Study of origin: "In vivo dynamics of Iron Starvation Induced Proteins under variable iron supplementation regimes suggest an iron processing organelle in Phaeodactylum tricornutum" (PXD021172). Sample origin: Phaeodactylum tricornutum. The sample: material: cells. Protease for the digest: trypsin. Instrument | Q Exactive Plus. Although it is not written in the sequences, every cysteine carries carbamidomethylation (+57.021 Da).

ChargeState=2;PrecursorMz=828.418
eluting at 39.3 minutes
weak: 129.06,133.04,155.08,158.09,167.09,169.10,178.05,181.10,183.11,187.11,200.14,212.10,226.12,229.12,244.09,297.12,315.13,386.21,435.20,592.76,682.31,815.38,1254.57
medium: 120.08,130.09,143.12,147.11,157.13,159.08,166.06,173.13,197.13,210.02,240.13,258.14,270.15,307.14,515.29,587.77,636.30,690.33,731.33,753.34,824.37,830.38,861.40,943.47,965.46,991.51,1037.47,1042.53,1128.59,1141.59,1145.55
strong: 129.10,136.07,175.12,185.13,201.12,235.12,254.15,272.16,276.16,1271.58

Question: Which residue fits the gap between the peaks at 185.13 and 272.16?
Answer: Observed difference: 87.03. Matching residue: serine (S). Residue mass: 87.03.

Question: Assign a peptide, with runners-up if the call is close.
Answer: ALSIPHNVAGNFGACK
Confidence: almost certain, 99%

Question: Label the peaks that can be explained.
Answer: imm F at 120.08, y1-H2O at 129.10, y1-NH3 at 130.09, imm C(cam) at 133.04, y1 at 147.11, a2 at 157.13, b2 at 185.13, b3-H2O at 254.15, b3 at 272.16, y2 at 307.14, y4 at 435.20, y11²⁺ at 587.77, y12²⁺ at 636.30, y7 at 753.34, y8 at 824.37, y10 at 1037.47, y12-NH3 at 1254.57, y12 at 1271.58

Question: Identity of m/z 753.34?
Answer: The m/z 753.34 peak is y7, meaning the last 7 residues (GNFGACK), charge 1+.

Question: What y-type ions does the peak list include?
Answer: y1, y2, y4, y7, y8, y10, y11 and y12.

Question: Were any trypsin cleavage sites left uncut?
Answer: None were missed.